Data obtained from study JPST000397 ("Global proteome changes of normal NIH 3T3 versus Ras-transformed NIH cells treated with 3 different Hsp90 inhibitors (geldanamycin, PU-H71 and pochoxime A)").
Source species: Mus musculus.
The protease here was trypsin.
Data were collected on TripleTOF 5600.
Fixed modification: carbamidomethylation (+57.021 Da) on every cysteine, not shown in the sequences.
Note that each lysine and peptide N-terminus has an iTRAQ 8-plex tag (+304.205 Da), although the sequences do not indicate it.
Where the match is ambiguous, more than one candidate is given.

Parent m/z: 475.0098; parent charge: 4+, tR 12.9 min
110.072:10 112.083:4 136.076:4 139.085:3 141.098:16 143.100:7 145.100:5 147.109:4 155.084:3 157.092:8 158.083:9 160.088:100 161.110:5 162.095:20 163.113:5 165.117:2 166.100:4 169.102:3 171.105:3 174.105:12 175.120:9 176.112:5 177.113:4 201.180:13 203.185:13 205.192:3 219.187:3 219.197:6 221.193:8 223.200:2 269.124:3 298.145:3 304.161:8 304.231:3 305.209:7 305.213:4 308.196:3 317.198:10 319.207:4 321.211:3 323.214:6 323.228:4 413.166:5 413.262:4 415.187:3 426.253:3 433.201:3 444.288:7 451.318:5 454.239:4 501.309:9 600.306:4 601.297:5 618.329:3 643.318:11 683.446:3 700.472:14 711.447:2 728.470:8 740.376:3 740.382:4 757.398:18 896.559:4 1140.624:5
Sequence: RGPLPAEDPAREER
How sure: confident
Competing matches: none
Mods: only the fixed ones
Molecular formula: C73[13C]7H133N26[15N]O26
Precursor mass error: -1.0 ppm
Bonds covered: 8 of 13
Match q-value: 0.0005
From protein: Plectin (Plec, Q9QXS1)
Location: 130-143
Annotation:
| m/z | ion |
|---|---|
| 175.12 | y1 |
| 304.16 | y2 |
| 305.21 | intact tag |
| 308.20 | b3++ |
| 413.26 | b5++ |
| 415.19 | y3-H2O |
| 433.20 | y3 |
| 501.31 | b2-NH3 |
| 643.32 | y5-NH3 |
| 700.47 | a4 |
| 711.45 | b4-NH3 |
| 728.47 | b4 |
| 740.38 | y6-NH3 |
| 757.40 | y6 |
| 896.56 | b6 |
| 1140.62 | b8 |